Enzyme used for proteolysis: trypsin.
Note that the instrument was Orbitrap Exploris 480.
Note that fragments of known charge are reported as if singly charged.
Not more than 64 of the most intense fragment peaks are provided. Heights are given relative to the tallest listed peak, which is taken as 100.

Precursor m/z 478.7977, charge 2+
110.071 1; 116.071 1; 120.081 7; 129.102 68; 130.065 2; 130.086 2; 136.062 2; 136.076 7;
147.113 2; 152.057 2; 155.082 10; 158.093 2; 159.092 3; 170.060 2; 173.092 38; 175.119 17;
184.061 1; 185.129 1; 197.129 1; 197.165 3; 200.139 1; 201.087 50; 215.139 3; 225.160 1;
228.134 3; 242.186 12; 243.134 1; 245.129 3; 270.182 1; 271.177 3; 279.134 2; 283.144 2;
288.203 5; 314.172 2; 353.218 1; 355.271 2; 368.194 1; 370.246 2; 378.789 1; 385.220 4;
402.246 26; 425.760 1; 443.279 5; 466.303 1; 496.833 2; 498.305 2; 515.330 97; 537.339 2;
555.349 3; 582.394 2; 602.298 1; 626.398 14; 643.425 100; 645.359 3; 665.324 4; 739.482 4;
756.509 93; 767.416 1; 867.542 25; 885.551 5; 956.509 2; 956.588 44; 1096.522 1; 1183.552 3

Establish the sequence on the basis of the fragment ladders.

The precursor has m/z 478.7977 and charge 2+, which gives a neutral mass of 955.581 Da.

The y-ion series, read from the C-terminus, with a start of 19.018 (water plus a proton):
y1 175.119: +156.101 = R
y2 288.203: +113.084 = L/I
y3 402.246: +114.043 = N
y4 515.330: +113.084 = L/I
y5 643.425: +128.095 = K
y6 756.509: +113.084 = L/I
y7 885.551: +129.042 = E
From the last y ion to the whole peptide (MH+): 71.04 = A

Reading the b ions from the N-terminus, with a proton (1.007) as the start:
b2 201.087: +200.080 = a gap that fits A + E, or C + P (order open)
b3 314.172: +113.085 = L/I
b5 555.349: +241.177 = a gap that fits K + L/I (order open)
Subtracting water and the last b ion from MH+: 383.23 = a gap, not read here

The matched sequence, AELKINIR, has a theoretical mass of 955.581 Da. Caveat: nothing in these steps tells L from I.

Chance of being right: 99%
Fragment assignments: y5 at 643.43; y4 at 515.33; y6 at 756.51; b2 at 201.09; p at 956.59; a2 at 173.09; y3 at 402.25; y7-18 at 867.54; y1 at 175.12; y5-17 at 626.40; int(LK) at 242.19; y7 at 885.55; y7^2 at 443.28; y2 at 288.20; y3-17 at 385.22; y6-17 at 739.48; int(IN) at 228.13; int(EL-28) at 215.14; b5 at 555.35; y2-17 at 271.18; b3 at 314.17; y1-17 at 158.09; y4-17 at 498.31; y6-17^2 at 370.25; b5-18 at 537.34; int(LKI) at 355.27; int(EL) at 243.13; int(IN-28) at 200.14